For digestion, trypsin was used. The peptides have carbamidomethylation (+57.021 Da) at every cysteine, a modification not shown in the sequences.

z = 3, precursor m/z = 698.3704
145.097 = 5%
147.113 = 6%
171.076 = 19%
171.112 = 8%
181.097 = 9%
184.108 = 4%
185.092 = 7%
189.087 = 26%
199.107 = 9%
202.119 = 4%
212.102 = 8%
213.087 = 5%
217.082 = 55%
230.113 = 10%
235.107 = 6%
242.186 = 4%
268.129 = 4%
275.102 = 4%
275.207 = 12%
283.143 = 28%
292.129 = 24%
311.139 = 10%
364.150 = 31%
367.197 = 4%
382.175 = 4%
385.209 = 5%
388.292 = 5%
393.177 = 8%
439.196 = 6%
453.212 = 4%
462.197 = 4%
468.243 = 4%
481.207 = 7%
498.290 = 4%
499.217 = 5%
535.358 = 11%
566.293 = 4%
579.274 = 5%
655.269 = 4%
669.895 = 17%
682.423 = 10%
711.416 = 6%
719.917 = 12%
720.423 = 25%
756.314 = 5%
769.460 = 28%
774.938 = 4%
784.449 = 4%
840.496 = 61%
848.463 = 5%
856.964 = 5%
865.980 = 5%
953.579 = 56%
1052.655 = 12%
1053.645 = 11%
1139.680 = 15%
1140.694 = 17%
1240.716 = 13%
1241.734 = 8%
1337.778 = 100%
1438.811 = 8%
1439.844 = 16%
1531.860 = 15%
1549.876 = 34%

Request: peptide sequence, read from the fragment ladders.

Given a precursor m/z of 698.3704 and a charge of 3+, the neutral mass equals 2092.089 Da.

y series | from C-terminus | start H2O + H+ (19.018):
y1 147.113: +128.095 = K
y2 275.207: +128.094 = K
y3 388.292: +113.085 = L/I
y4 535.358: +147.066 = F
y5 682.423: +147.065 = F
y6 769.460: +87.037 = S
y7 840.496: +71.036 = A
y8 953.579: +113.083 = L/I
y9 1052.655: +99.076 = V
y10 1139.680: +87.025 = S
y11 1240.716: +101.036 = T
y12 1337.778: +97.062 = P
y13 1438.811: +101.033 = T
Mass difference, last y ion to MH+: 654.29 = a gap that this step does not resolve

b series from the N-terminal end, starting value H+ (1.007):
b2 217.082: +216.075 = a mass that would fit D + T, or E + S
b3 364.150: +147.068 = F
b5 655.269: +291.119 = a mass that would fit Q + Y
b6 756.314: +101.045 = T

Putting the steps together: (216.075 Da)F(291.119 Da)TPTSVLASFFLKK. This is not a full sequence. Leu and Ile weigh the same, so both are written L.

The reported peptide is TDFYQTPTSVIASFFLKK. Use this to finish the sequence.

Gap 216.075 -> TD (216.075)
Gap 291.119 -> YQ (291.122)
Whole peptide: calculated 2092.088 Da, measured 2092.089.

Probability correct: 0.99
Annotated peaks: 147.113 (y1), 275.207 (y2), 388.292 (y3), 535.358 (y4), 682.423 (y5), 769.460 (y6), 840.496 (y7), 953.579 (y8), 1052.655 (y9), 1139.680 (y10), 1240.716 (y11), 1337.778 (y12), 1438.811 (y13), 719.917 (y13++), 217.082 (b2), 364.150 (b3), 655.269 (b5), 756.314 (b6), 1549.876 (y14-NH3), 774.938 (y14-H2O++), 856.964 (y15-NH3++), 189.087 (a2), 171.112 (internal TP-CO), 181.097 (internal TP-H2O), 199.107 (internal TP), 202.119 (internal QT-CO), 212.102 (internal QT-H2O), 230.113 (internal QT), 235.107 (internal SF), 242.186 (internal LK), 283.143 (internal FY-CO), 292.129 (internal YQ), 311.139 (internal FY), 382.175 (internal SFF), 385.209 (internal PTSV), 393.177 (internal YQT), 439.196 (internal FYQ), 453.212 (internal ASFF), 498.290 (internal PTSVI)